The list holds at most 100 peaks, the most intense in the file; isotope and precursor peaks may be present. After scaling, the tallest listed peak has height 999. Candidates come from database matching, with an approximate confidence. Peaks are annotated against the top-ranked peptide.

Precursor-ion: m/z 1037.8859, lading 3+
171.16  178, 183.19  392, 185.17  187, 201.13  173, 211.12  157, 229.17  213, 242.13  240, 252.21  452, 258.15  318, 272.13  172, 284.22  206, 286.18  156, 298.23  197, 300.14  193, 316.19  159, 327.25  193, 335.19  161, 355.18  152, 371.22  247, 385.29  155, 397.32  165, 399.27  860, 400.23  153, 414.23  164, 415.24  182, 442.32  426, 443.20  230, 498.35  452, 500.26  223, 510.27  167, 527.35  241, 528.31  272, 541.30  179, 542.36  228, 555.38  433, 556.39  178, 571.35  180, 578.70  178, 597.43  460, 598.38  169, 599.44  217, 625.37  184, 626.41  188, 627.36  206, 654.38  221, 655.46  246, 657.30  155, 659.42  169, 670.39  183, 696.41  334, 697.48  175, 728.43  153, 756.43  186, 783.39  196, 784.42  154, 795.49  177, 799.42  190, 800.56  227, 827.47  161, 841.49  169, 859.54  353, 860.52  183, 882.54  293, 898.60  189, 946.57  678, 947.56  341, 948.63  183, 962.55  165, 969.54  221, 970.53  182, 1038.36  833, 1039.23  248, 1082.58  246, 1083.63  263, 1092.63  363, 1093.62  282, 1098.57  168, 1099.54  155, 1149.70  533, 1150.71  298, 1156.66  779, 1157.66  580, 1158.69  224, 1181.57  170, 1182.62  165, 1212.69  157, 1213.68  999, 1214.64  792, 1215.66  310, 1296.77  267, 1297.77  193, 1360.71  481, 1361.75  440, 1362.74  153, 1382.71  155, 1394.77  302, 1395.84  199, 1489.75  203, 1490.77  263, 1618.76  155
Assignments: [(171.16, "b(2)"), (252.21, "y(2)"), (284.22, "b(3)"), (399.27, "y(3) or b(4)"), (498.35, "y(4)"), (527.35, "a(6)"), (555.38, "b(6)"), (556.39, "b(6) M+1"), (597.43, "y(5)"), (598.38, "y(5) M+1"), (626.41, "a(7)"), (654.38, "b(7)"), (696.41, "y(6)"), (697.48, "y(6) M+1"), (783.39, "b(8)"), (841.49, "y(7)-18"), (859.54, "y(7)"), (860.52, "y(7) M+1"), (946.57, "y(8)"), (947.56, "y(8) M+1"), (969.54, "b(10)"), (1082.58, "b(11)"), (1083.63, "b(21)^2"), (1156.66, "y(10)"), (1157.66, "y(10) M+1"), (1213.68, "y(11)"), (1214.64, "y(11) M+1"), (1360.71, "y(12)"), (1361.75, "y(12) M+1"), (1489.75, "y(13)")]
Possible peptides: {"GLIDGVVEADLVEALQEFGPISYVVVM(ox)PK(+8)": 0.99}
Share of listed intensity explained: 43%
Protein's organism: Homo sapiens
Neutral mass: 3110.636 Da
Order not fixed by the main ion series: G1-L2, D4-V6, A9-D10, V12-Q16, P20-I21, V26-M27, P28-K29

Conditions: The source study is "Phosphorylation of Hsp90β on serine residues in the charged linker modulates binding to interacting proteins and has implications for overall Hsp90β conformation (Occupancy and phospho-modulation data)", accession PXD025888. Species: Homo sapiens. The mass spectrometer was Orbitrap Fusion. Fragment m/z values are accurate only to about 0.5.